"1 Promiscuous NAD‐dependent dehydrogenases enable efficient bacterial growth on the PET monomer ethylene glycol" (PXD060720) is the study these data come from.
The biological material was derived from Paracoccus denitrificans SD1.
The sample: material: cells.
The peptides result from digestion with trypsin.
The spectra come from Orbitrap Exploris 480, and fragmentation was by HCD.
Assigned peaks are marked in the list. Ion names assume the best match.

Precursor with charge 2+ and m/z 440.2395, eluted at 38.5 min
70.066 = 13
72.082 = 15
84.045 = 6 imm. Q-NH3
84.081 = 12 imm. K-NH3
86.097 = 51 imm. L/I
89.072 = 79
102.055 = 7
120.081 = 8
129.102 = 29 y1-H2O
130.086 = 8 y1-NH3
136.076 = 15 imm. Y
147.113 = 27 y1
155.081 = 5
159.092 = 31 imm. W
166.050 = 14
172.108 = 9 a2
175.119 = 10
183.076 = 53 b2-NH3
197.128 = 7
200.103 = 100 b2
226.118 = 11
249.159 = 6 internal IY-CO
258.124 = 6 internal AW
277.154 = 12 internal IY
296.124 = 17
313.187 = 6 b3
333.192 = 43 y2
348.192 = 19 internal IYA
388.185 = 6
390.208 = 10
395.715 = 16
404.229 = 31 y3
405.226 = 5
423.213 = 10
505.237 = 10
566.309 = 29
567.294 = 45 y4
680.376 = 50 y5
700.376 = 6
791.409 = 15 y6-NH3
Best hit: AQIYAWK [0.99]
Modifications: none
Molecular formula: C43H62N10O10
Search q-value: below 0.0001
Protein: Ribonucleoside-diphosphate reductase (Pden_4377, A1BA97)
Species: Paracoccus denitrificans
Precursor neutral mass: 878.464 Da
Residues the ladder does not order: A1-Q2